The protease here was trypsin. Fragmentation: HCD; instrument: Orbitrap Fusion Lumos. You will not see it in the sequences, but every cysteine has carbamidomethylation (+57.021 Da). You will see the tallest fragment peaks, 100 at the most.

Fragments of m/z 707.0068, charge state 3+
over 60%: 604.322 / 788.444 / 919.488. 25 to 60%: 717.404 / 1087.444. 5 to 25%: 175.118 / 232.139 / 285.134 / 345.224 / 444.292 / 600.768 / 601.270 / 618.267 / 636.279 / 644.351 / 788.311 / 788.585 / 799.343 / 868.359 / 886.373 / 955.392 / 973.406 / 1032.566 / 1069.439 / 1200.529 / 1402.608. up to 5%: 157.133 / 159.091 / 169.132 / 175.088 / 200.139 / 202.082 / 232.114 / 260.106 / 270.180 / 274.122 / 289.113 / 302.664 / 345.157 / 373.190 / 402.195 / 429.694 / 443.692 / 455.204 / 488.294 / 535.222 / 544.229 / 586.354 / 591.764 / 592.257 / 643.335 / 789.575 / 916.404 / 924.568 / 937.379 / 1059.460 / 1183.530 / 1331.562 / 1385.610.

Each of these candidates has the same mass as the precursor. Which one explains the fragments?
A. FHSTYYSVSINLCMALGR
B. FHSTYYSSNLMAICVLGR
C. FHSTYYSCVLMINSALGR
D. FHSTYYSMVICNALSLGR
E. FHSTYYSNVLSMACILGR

Option B: FHSTYYSSNLMAICVLGR. Matched b and y ions per candidate: 8 for A, 22 for B, 8 for C, 8 for D and 8 for E.

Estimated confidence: near certain, 99%
Ions assigned: 788.44 -> y7, 919.49 -> y8, 604.32 -> y5, 717.40 -> y6, 1087.44 -> b9, 1200.53 -> b10, 444.29 -> y4, 232.14 -> y2, 799.34 -> b6, 345.22 -> y3, 636.28 -> b5, 1069.44 -> b9-H2O, 285.13 -> b2, 1032.57 -> y9, 1402.61 -> b12, 955.39 -> b8-H2O, 601.27 -> b10²⁺ 13C, 886.37 -> b7, 600.77 -> b10²⁺, 175.12 -> y1, 973.41 -> b8, 618.27 -> b5-H2O, 868.36 -> b7-H2O, 202.08 -> int. SN, 535.22 -> b9-H2O²⁺, 345.16 -> int. AIC, 1331.56 -> b11, 544.23 -> b9²⁺, 455.20 -> b4-H2O, 302.66 -> y5²⁺, 592.26 -> b10-NH3²⁺, 289.11 -> int. SSN, 591.76 -> b10-H2O²⁺, 274.12 -> int. IC, 373.19 -> int. ICV, 260.11 -> int. CV, 443.69 -> b7²⁺, 270.18 -> int. VLG, 402.20 -> int. SSNL